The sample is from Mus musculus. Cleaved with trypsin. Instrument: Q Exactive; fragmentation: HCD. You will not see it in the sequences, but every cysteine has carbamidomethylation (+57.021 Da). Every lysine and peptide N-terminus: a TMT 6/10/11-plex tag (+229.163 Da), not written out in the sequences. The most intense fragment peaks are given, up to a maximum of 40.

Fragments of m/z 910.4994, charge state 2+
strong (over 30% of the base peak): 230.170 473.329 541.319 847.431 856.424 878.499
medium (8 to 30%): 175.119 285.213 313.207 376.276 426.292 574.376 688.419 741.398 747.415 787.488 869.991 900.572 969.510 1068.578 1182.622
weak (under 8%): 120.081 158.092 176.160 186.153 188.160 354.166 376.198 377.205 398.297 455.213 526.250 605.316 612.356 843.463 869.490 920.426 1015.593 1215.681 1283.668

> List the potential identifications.
M(ox)LDAEDIVNTPK (confidence 99%)

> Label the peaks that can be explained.
whole tag at 230.170, y1 at 376.276, b1 at 377.205, b2-CH4SO at 426.292, y2 at 473.329, b3-CH4SO at 541.319, y3 at 574.376, b3 at 605.316, b4-CH4SO at 612.356, y4 at 688.419, b5-CH4SO at 741.398, y5 at 787.488, b6-CH4SO at 856.424, prec-CH4SO++ at 878.499, y6 at 900.572, b6 at 920.426, b7-CH4SO at 969.510, y7 at 1015.593, b8-CH4SO at 1068.578, b9-CH4SO at 1182.622, y9 at 1215.681, b10-CH4SO at 1283.668

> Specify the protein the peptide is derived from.
Alpha-actinin-2 (Actn2, Q9JI91), residues 228 to 239; the same sequence is also encoded elsewhere (other genes: 1).